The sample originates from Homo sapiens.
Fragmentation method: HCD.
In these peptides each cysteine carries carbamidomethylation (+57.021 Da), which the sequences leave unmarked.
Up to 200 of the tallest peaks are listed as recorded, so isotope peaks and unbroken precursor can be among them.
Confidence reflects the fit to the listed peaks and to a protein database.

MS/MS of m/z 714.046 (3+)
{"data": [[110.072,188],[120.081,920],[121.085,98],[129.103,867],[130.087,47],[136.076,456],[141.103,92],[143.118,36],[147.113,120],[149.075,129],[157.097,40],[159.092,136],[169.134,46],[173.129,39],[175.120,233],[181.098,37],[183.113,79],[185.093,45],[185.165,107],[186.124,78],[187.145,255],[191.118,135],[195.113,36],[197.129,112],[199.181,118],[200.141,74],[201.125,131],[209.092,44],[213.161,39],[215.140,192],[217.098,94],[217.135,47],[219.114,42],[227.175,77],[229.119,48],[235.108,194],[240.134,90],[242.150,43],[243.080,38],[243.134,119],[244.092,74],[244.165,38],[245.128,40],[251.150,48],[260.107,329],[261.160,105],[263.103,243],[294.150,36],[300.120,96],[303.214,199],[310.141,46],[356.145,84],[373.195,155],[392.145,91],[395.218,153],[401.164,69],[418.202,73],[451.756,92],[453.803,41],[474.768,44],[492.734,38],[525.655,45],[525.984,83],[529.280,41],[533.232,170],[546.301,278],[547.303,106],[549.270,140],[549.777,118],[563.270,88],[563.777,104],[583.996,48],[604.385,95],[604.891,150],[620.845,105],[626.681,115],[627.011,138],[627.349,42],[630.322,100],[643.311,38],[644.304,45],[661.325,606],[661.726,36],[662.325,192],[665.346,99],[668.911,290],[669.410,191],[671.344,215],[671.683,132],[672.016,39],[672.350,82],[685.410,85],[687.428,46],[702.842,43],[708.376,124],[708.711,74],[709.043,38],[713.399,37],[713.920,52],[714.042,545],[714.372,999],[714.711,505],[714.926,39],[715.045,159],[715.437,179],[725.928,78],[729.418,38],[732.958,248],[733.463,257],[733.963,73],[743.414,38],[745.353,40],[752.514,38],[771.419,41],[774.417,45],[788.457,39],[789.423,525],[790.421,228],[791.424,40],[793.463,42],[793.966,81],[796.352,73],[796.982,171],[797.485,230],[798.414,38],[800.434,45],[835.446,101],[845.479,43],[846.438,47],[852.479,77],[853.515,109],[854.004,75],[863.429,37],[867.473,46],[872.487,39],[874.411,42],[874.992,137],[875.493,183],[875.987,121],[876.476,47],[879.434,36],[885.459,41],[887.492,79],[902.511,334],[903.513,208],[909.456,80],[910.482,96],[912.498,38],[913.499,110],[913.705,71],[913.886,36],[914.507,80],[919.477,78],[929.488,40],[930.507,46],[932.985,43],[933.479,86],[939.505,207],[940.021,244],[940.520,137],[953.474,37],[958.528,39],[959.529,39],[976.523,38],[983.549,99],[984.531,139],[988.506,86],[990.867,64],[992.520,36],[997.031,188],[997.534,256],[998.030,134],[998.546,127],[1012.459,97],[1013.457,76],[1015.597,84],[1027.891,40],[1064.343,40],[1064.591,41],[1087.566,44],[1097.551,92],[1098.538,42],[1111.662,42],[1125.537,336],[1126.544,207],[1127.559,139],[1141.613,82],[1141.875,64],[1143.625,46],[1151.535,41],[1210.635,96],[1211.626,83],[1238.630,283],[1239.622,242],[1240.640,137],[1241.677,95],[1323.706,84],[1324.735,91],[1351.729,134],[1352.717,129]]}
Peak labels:
147.113	y1
303.214	y2
546.301	y4
661.325	y5
789.423	y6
395.218	y6++
902.511	y7
451.756	y7++
1015.597	y8
793.463	y13++
874.992	y14++
939.505	y15++
626.681	y15+++
997.031	y16++
263.103	b2
392.145	b3
1012.459	b8
1125.537	b9
563.270	b9++
1238.630	b10
1351.729	b11
919.477	b15++
129.103	y1-H2O
130.087	y1-NH3
529.280	y4-NH3
643.311	y5-H2O
644.304	y5-NH3
771.419	y6-H2O
1111.662	y9-NH3
930.507	y15-H2O++
988.506	b16-H2O++
235.108	a2
1097.551	a9
1210.635	a10
1323.706	a11
708.376	p-NH3+++
714.042	p+++
120.081	imm(F)
136.076	imm(Y)
121.085	imm(F) 13C
547.303	y4 13C
563.777	b9++ 13C
627.011	y15+++ 13C
627.349	y15+++ 13C2
662.325	y5 13C
708.711	p-NH3+++ 13C
709.043	p-NH3+++ 13C2
714.372	p+++ 13C
714.711	p+++ 13C2
715.045	p+++ 13C3
790.421	y6 13C
791.424	y6 13C2
875.493	y14++ 13C
875.987	y14++ 13C2
903.513	y7 13C
997.534	y16++ 13C
998.030	y16++ 13C2
1013.457	b8 13C
1126.544	b9 13C
Top candidate: FDEYGRPFLIIKDQDRK, 99%
Chemical formula: C98H150N26O28
Calculated mass: 2139.1113 Da
Observed mass: 2139.116 Da